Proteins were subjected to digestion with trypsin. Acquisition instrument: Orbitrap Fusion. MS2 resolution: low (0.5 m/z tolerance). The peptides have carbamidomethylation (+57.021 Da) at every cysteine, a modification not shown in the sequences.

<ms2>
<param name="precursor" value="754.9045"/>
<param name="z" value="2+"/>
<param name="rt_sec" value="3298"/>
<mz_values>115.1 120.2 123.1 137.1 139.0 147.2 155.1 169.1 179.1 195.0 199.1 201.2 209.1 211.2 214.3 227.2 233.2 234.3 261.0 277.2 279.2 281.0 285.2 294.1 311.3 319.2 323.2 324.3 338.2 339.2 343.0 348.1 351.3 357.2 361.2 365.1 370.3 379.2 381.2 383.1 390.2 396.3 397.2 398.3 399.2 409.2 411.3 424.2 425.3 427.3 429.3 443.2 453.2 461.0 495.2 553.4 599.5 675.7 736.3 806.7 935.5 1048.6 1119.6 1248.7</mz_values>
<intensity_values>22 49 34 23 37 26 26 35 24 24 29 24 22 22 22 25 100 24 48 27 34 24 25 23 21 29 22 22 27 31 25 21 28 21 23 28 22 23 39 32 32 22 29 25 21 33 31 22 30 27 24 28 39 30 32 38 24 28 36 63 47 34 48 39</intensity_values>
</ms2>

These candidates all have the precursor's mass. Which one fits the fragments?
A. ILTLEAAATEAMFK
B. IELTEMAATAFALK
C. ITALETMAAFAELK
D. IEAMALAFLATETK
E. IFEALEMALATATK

E, which is IFEALEMALATATK. b and y ions matched: 5 for A, 3 for B, 2 for C, 1 for D and 12 for E.

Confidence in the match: 0.99
Fragment assignments:
120.2 → F immonium
147.2 → y1
233.2 → a2
261.0 → b2
319.2 → y3
338.2 → y7++
390.2 → b3
443.2 → b4-H2O
461.0 → b4
806.7 → y8
935.5 → y9
1048.6 → y10
1119.6 → y11
1248.7 → y12